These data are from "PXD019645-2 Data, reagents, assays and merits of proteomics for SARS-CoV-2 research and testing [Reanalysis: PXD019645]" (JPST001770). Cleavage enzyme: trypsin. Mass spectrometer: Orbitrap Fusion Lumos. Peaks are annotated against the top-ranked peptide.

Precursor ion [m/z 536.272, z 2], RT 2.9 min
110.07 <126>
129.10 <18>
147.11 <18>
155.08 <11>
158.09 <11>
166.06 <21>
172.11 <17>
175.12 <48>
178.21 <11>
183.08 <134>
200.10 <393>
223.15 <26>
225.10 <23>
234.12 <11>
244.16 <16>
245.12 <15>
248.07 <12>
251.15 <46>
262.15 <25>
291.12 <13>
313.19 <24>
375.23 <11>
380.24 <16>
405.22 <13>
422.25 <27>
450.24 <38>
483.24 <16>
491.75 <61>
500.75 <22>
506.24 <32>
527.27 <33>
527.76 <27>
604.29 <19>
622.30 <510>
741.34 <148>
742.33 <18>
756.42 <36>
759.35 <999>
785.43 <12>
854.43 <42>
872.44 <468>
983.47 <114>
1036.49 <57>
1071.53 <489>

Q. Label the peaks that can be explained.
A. 175.12 (y1 +R) | 262.15 (y2 +S) | 375.23 (y3 +I) | 622.30 (y5 +SC[+57.0215]) | 759.35 (y6 +H) | 872.44 (y7 +I) | 500.75 (y8^2+ +Q) | 200.10 (b2 +AQ) | 313.19 (b3 +I) | 450.24 (b4 +H) | 158.09 (y1-NH3) | 245.12 (y2-NH3) | 604.29 (y5-H2O) | 741.34 (y6-H2O) | 742.33 (y6-NH3) | 854.43 (y7-H2O) | 983.47 (y8-NH3) | 491.75 (y8-H2O^2+) | 183.08 (b2-NH3) | 172.11 (a2) | 422.25 (a4) | 527.27 (precursor-H2O^2+) | 1071.53 (precursor) | 223.15 (internal-IH-CO) | 225.10 (internal-HS) | 248.07 (internal-SC[+57.0215]) | 251.15 (internal-IH) | 110.07 (immonium H)

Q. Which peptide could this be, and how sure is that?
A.
#1 AQIHSC[+57.0215]ISR, 99%

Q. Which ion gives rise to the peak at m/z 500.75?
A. m/z 500.75 is labelled y8^2+, which refers to the last 8 residues (QIHSCISR), charge 2+.

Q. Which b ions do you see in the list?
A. b2, b3 and b4.